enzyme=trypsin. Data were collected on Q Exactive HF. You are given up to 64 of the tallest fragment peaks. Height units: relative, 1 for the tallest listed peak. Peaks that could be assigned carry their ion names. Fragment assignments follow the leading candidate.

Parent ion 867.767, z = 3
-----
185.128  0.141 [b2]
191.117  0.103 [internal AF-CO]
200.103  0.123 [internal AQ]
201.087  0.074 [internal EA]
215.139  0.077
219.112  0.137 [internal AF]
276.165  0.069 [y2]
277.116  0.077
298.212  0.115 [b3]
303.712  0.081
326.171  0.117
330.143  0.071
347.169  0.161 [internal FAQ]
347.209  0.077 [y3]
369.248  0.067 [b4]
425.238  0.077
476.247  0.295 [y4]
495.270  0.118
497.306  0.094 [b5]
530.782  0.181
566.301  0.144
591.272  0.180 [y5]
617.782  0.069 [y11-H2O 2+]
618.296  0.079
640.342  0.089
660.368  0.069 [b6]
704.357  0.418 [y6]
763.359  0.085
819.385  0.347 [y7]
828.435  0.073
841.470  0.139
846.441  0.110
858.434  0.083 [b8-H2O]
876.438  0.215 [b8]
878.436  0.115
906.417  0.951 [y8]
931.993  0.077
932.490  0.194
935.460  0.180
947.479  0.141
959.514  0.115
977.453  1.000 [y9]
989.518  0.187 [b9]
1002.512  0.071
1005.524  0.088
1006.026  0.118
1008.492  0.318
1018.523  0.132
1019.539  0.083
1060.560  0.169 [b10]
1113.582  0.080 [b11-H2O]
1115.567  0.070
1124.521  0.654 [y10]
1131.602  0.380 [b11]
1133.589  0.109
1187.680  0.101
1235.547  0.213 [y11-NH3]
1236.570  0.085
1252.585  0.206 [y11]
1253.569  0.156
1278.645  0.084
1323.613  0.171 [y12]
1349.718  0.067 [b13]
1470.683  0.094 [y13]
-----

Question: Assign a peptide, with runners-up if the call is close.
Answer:
1. LALAQYSELAAFAQFASDLDEATR | almost certain, 99%